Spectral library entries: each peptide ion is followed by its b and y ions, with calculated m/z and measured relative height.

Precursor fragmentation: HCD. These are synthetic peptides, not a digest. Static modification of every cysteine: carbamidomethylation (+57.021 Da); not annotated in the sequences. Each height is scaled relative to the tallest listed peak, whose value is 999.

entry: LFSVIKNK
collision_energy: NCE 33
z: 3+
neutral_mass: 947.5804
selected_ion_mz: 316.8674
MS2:
147.113 = 230 [y1]
251.671 = 30 [y4²⁺]
261.160 = 999 [b2]
301.205 = 50 [y5²⁺]
344.721 = 60 [y6²⁺]
348.192 = 30 [b3]
389.251 = 579 [y3]
418.255 = 10 [y7²⁺]
502.335 = 549 [y4]
560.344 = 30 [b5]
601.403 = 190 [y5]
688.439 = 280 [b6]

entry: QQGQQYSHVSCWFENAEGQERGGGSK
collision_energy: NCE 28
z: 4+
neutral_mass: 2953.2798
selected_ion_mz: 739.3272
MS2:
147.113 = 214 [y1]
257.124 = 166 [b2]
314.146 = 333 [b3]
438.220 = 238 [y9²⁺]
442.204 = 119 [b4]
502.741 = 143 [y10²⁺]
538.260 = 119 [y11²⁺]
551.253 = 119 [y15³⁺]
595.281 = 380 [y12²⁺]
659.803 = 500 [y13²⁺]
690.353 = 119 [y7]
712.317 = 190 [y19³⁺]
733.337 = 999 [y14²⁺]
741.328 = 333 [y20³⁺]
795.682 = 238 [y21³⁺]
826.377 = 547 [y15²⁺]
838.368 = 285 [y22³⁺]
875.433 = 333 [y9]
900.061 = 571 [y24³⁺]
906.392 = 333 [y16²⁺]
949.908 = 642 [y17²⁺]
999.442 = 380 [y18²⁺]
1004.476 = 214 [y10]
1067.972 = 190 [y19²⁺]
1075.513 = 143 [y11]
1111.488 = 166 [y20²⁺]
1189.556 = 143 [y12]

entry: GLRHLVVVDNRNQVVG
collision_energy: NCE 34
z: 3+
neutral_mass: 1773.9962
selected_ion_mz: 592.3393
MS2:
171.113 = 40 [b2]
175.108 = 180 [y2]
289.182 = 280 [b5²⁺]
327.214 = 100 [b3]
338.716 = 689 [b6²⁺]
388.250 = 310 [b7²⁺]
437.785 = 60 [b8²⁺]
464.273 = 230 [b4]
516.278 = 30 [y5]
552.320 = 30 [b10²⁺]
577.357 = 320 [b5]
630.370 = 30 [b11²⁺]
676.425 = 320 [b6]
687.392 = 250 [b12²⁺]
751.421 = 999 [b13²⁺]
775.494 = 110 [b7]
786.422 = 130 [y7]
800.955 = 380 [b14²⁺]
901.449 = 130 [y8]
989.589 = 140 [b9]
1000.517 = 140 [y9]
1099.585 = 80 [y10]

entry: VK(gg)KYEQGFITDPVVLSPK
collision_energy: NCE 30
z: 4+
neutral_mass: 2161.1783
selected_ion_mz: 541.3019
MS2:
147.113 = 60 [y1]
244.166 = 390 [y2]
272.179 = 30 [y5²⁺]
331.198 = 290 [y3]
342.214 = 70 [b2]
370.239 = 480 [y7²⁺]
427.753 = 20 [y8²⁺]
444.282 = 260 [y4]
445.740 = 10 [b6²⁺]
470.309 = 10 [b3]
474.251 = 30 [b7²⁺]
507.596 = 50 [b12³⁺]
543.350 = 999 [y5]
547.785 = 440 [b8²⁺]
604.327 = 230 [b9²⁺]
633.372 = 30 [b4]
642.419 = 210 [y6]
654.851 = 100 [b10²⁺]
712.364 = 799 [b11²⁺]
739.471 = 220 [y7]
760.891 = 90 [b12²⁺]
762.414 = 70 [b5]
810.425 = 50 [b13²⁺]
854.498 = 40 [y8]
890.473 = 60 [b6]
947.495 = 30 [b7]
1094.563 = 70 [b8]

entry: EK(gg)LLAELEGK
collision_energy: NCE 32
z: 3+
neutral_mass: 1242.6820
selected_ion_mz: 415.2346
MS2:
147.113 = 180 [y1]
204.134 = 999 [y2]
223.634 = 40 [y4²⁺]
299.682 = 30 [b4²⁺]
323.674 = 30 [y6²⁺]
333.177 = 460 [y3]
372.188 = 280 [b2]
446.261 = 729 [y4]
485.272 = 410 [b3]
575.304 = 470 [y5]
598.356 = 100 [b4]
646.341 = 809 [y6]
669.393 = 90 [b5]
759.425 = 110 [y7]
798.436 = 40 [b6]
872.509 = 30 [y8]

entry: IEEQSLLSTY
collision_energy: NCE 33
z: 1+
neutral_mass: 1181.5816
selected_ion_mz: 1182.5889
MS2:
182.081 = 78 [y1]
243.134 = 830 [b2]
283.129 = 143 [y2]
370.161 = 65 [y3]
372.177 = 661 [b3]
500.235 = 402 [b4]
587.267 = 999 [b5]
700.351 = 765 [b6]
813.435 = 143 [b7]
900.467 = 39 [b8]

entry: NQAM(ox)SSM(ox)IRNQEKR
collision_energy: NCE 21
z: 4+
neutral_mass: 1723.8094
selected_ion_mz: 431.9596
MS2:
175.119 = 10 [y1]
243.109 = 210 [b2]
303.214 = 30 [y2]
314.146 = 30 [b3]
364.198 = 10 [y8³⁺]
393.208 = 40 [y9³⁺]
415.733 = 20 [y6²⁺]
422.219 = 180 [y10³⁺]
471.231 = 380 [y11³⁺]
472.275 = 30 [y7²⁺]
494.910 = 999 [y12³⁺]
537.596 = 40 [y13³⁺]
545.793 = 50 [y8²⁺]
589.309 = 50 [y9²⁺]
632.825 = 300 [y10²⁺]
706.343 = 30 [y11²⁺]

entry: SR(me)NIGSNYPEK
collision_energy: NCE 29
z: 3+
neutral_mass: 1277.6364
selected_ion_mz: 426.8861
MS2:
147.113 = 160 [y1]
258.156 = 80 [b2]
271.656 = 20 [b5²⁺]
276.155 = 120 [y2]
315.172 = 20 [b6²⁺]
369.177 = 20 [y6²⁺]
372.199 = 849 [b3]
373.208 = 999 [y3]
485.283 = 160 [b4]
536.271 = 290 [y4]
542.305 = 210 [b5]
629.337 = 100 [b6]
650.314 = 140 [y5]
737.346 = 240 [y6]
743.379 = 240 [b7]
794.368 = 220 [y7]
906.443 = 20 [b8]

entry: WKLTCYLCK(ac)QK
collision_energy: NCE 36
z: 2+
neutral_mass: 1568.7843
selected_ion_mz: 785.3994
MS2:
147.113 = 130 [y1]
275.171 = 180 [y2]
315.182 = 370 [b2]
428.266 = 549 [b3]
445.277 = 639 [y3]
529.313 = 70 [b4]
605.308 = 999 [y4]
689.344 = 20 [b5]
692.360 = 150 [y10²⁺]
718.392 = 519 [y5]
852.407 = 30 [b6]
881.455 = 380 [y6]
965.491 = 30 [b7]
1041.486 = 490 [y7]
1125.522 = 100 [b8]
1142.533 = 839 [y8]
1255.617 = 689 [y9]
1383.712 = 30 [y10]

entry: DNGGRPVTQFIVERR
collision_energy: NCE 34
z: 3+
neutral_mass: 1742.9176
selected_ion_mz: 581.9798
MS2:
166.114 = 999 [y2²⁺]
175.119 = 714 [y1]
230.077 = 163 [b2]
280.169 = 102 [y4²⁺]
287.099 = 61 [b3]
331.220 = 102 [y2]
336.711 = 122 [y5²⁺]
410.245 = 102 [y6²⁺]
460.263 = 102 [y3]
463.228 = 41 [b9²⁺]
474.275 = 61 [y7²⁺]
500.221 = 82 [b5]
524.799 = 143 [y8²⁺]
536.762 = 102 [b10²⁺]
559.331 = 265 [y4]
574.333 = 61 [y9²⁺]
622.859 = 958 [y10²⁺]
672.415 = 102 [y5]
696.342 = 102 [b7]
757.931 = 102 [y13²⁺]
785.410 = 224 [b14²⁺]
797.390 = 102 [b8]
819.484 = 61 [y6]
925.449 = 204 [b9]
947.542 = 41 [y7]
1072.517 = 163 [b10]
1185.601 = 41 [b11]
1413.712 = 163 [b13]

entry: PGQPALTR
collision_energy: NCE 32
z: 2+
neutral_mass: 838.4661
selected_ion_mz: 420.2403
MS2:
155.081 = 220 [b2]
175.119 = 150 [y1]
276.167 = 60 [y2]
279.174 = 50 [y5²⁺]
283.140 = 300 [b3]
380.193 = 10 [b4]
389.251 = 40 [y3]
460.288 = 80 [y4]
557.341 = 999 [y5]
685.399 = 70 [y6]
742.421 = 380 [y7]